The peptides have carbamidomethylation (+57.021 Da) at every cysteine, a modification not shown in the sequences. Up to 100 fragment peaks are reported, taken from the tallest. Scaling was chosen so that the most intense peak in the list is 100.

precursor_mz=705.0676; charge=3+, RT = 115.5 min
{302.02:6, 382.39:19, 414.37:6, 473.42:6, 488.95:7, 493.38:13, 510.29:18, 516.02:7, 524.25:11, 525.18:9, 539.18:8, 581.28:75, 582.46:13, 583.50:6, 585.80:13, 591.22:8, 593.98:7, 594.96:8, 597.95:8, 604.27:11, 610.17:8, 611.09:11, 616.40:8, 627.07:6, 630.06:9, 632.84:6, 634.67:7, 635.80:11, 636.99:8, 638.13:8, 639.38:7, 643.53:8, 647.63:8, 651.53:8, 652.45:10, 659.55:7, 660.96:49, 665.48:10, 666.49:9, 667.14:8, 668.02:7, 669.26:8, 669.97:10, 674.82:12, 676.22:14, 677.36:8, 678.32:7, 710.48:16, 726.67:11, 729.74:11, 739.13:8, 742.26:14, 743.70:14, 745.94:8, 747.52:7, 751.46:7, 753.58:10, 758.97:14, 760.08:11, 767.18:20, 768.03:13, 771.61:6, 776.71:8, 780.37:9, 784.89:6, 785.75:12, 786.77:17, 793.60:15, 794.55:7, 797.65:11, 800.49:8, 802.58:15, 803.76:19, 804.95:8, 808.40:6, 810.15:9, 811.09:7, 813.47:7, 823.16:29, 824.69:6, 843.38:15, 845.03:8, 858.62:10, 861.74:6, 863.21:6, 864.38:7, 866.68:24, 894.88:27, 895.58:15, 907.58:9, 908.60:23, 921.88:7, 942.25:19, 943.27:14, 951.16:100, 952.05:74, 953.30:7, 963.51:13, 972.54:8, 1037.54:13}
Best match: VISELNGK[Label:13C(6)15N(2)]NIEDVIAQGIGK[Label:13C(6)15N(2)] (confidence 99%)
Mods: a heavy SILAC label on K8 and a heavy SILAC label on K20; Molecular formula: C79[13C]12H157N21[15N]4O31; Share of listed intensity explained: 38%; Backbone bonds with an ion: 13 of 19; Protein match: Large ribosomal subunit protein P2 (RPLP2, P05387); Organism: Homo sapiens; Observed mass: 2112.181 Da; Order not fixed by the main ion series: V1-I2, G7-N9, G17-K20
Annotation: y4 at 382.39 | y5 +Q at 510.29 | y6 +A at 581.28 | y8 +VI at 793.60 | y9 +D at 908.60 | y10 +E at 1037.54 | y14^2+ at 729.74 | y15^2+ +N at 786.77 | y16^2+ +L at 843.38 | y17^2+ +E at 907.58 | y18^2+ +S at 951.16 | b9 at 963.51 | b10^2+ +I at 539.18 | b12^2+ +ED at 660.96 | b13^2+ +V at 710.48 | b14^2+ +I at 767.18 | b15^2+ +A at 802.58 | b16^2+ +Q at 866.68 | y5-17 at 493.38 | b6-17 at 639.38 | y6 iso1 at 582.46 | y8 iso1 at 794.55

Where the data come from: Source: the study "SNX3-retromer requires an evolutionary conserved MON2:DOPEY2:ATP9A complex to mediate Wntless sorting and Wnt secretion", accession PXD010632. The specimen is from Homo sapiens. Recorded for this sample: strain: RPE-1; material: cell lysate; extract: GFP nanotrap immunoprecipitation; silac channels: GFP (light), GFP-SNX3 (medium), GFP-SNX12 (heavy). The proteins underwent trypsin digestion. The spectra come from LTQ Orbitrap Velos, and fragmentation was by CID. Fragment masses are of low resolution, good to about 0.5 m/z.